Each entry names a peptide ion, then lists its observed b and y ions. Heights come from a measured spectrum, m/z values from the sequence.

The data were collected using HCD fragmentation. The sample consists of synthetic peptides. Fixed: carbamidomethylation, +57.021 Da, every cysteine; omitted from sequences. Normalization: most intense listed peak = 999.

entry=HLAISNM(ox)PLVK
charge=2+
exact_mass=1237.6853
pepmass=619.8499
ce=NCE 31
#mz | Rel. Int. | assignment
147.113 | 466 | y1
246.181 | 98 | y2
251.150 | 999 | b2
318.677 | 37 | b6++
322.187 | 141 | b3
392.195 | 360 | b7++
435.271 | 83 | b4
440.721 | 45 | b8++
456.318 | 212 | y4
497.263 | 51 | b9++
546.797 | 4 | b10++
603.353 | 21 | y5
636.346 | 108 | b6
717.396 | 46 | y6
783.382 | 275 | b7
804.428 | 170 | y7
917.512 | 98 | y8
988.550 | 370 | y9
993.519 | 21 | b9
1092.587 | 34 | b10
1101.634 | 104 | y10

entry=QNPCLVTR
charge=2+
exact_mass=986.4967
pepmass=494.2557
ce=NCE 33
#mz | Rel. Int. | assignment
175.119 | 64 | y1
243.109 | 71 | b2
276.167 | 10 | y2
340.162 | 999 | b3
500.192 | 102 | b4
613.276 | 302 | b5

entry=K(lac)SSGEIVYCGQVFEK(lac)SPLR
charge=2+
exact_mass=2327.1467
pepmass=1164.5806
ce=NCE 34
#mz | Rel. Int. | assignment
175.119 | 591 | y1
288.155 | 395 | b2
288.203 | 76 | y2
375.187 | 286 | b3
385.256 | 404 | y3
432.209 | 127 | b4
472.288 | 534 | y4
561.251 | 479 | b5
672.404 | 436 | y5
674.336 | 207 | b6
773.404 | 149 | b7
801.446 | 390 | y6
948.515 | 616 | y7
1047.583 | 358 | y8
1175.642 | 161 | y9
1232.663 | 999 | y10
1953.974 | 101 | y16

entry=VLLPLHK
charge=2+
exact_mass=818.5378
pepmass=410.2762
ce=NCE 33
#mz | Rel. Int. | assignment
147.113 | 102 | y1
213.160 | 784 | b2
247.658 | 70 | y4++
284.172 | 909 | y2
304.200 | 18 | y5++
326.244 | 10 | b3
397.256 | 168 | y3
494.309 | 999 | y4
607.393 | 554 | y5
720.477 | 158 | y6

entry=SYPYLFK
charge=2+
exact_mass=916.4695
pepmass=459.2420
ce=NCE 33
#mz | Rel. Int. | assignment
147.113 | 482 | y1
251.103 | 116 | b2
294.181 | 915 | y2
334.194 | 365 | y5++
407.265 | 526 | y3
570.329 | 371 | y4
667.381 | 999 | y5

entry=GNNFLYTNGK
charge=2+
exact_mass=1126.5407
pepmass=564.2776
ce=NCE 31
#mz | Rel. Int. | assignment
147.113 | 105 | y1
172.072 | 507 | b2
204.134 | 238 | y2
286.115 | 295 | b3
318.177 | 364 | y3
348.190 | 5 | y6++
419.225 | 584 | y4
421.724 | 8 | y7++
433.183 | 92 | b4
535.767 | 2 | y9++
546.267 | 49 | b5
582.288 | 999 | y5
695.372 | 769 | y6
709.330 | 3 | b6
810.378 | 3 | b7
842.441 | 232 | y7
956.484 | 129 | y8

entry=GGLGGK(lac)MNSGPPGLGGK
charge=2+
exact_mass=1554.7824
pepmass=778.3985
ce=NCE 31
#mz | Rel. Int. | assignment
115.050 | 29 | b2
147.113 | 248 | y1
204.134 | 266 | y2
228.134 | 149 | b3
261.156 | 999 | y3
285.156 | 198 | b4
342.177 | 83 | b5
374.240 | 236 | y4
431.261 | 256 | y5
507.755 | 21 | y11++
528.314 | 436 | y6
542.293 | 188 | b6
607.814 | 91 | y12++
625.367 | 991 | y7
636.324 | 25 | y13++
664.835 | 51 | y14++
673.334 | 87 | b7
682.388 | 592 | y8
705.346 | 5 | b16++
721.377 | 69 | y15++
769.420 | 786 | y9
787.377 | 66 | b8
874.409 | 18 | b9
883.463 | 659 | y10
931.430 | 34 | b10
1014.504 | 915 | y11
1028.483 | 5 | b11
1125.536 | 15 | b12
1182.557 | 16 | b13
1214.620 | 99 | y12
1271.641 | 101 | y13
1295.641 | 41 | b14
1328.663 | 263 | y14
1409.684 | 15 | b16